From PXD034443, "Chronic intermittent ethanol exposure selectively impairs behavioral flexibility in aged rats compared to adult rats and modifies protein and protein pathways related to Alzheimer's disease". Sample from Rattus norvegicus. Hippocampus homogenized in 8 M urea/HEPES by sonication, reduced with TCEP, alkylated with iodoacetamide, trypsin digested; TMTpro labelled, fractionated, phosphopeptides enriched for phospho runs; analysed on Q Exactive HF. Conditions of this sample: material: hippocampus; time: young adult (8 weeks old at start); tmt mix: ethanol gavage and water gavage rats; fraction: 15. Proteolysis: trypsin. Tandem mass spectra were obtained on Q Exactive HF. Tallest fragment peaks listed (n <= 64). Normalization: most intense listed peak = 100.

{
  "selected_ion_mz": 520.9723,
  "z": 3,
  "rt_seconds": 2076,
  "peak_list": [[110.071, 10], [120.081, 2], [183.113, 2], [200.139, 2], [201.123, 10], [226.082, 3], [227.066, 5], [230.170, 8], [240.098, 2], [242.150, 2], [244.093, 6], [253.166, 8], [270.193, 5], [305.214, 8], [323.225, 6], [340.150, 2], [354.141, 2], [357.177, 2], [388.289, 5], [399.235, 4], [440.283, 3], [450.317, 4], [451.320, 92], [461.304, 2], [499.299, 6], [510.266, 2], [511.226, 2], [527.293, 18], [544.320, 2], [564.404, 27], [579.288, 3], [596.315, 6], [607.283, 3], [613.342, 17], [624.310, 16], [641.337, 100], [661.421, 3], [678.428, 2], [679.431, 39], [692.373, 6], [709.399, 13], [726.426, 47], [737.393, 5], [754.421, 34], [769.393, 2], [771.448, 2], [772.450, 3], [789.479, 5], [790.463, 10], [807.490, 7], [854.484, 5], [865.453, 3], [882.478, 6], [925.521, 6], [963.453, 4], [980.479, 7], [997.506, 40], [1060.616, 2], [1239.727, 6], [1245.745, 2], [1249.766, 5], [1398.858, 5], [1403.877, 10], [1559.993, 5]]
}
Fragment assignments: [(451.320, "y1"), (564.404, "y2"), (679.431, "y3"), (807.490, "y4"), (270.193, "b2"), (399.235, "b3"), (527.293, "b4"), (641.337, "b5"), (754.421, "b6"), (882.478, "b7"), (997.506, "b8"), (661.421, "y3-H2O"), (789.479, "y4-H2O"), (790.463, "y4-NH3"), (253.166, "b2-NH3"), (510.266, "b4-NH3"), (624.310, "b5-NH3"), (737.393, "b6-NH3"), (865.453, "b7-NH3"), (980.479, "b8-NH3"), (499.299, "a4"), (613.342, "a5"), (726.426, "a6"), (854.484, "a7"), (242.150, "int(LQ)"), (244.093, "int(QD)"), (357.177, "int(LQD)"), (305.214, "whole tag")]
Assignment: IREQNLQDIK(tmtpro) (confidence 99%)
Elemental formula: C61[13C]7H118N18[15N]2O21
Calculated monoisotopic mass: 1559.8956 Da
Mass error: -0.3 ppm
Intensity explained: 77%
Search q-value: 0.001
Protein match: Alpha-adducin (Add1, Q63028)
Taxon: Rattus norvegicus
Neutral mass: 1559.895 Da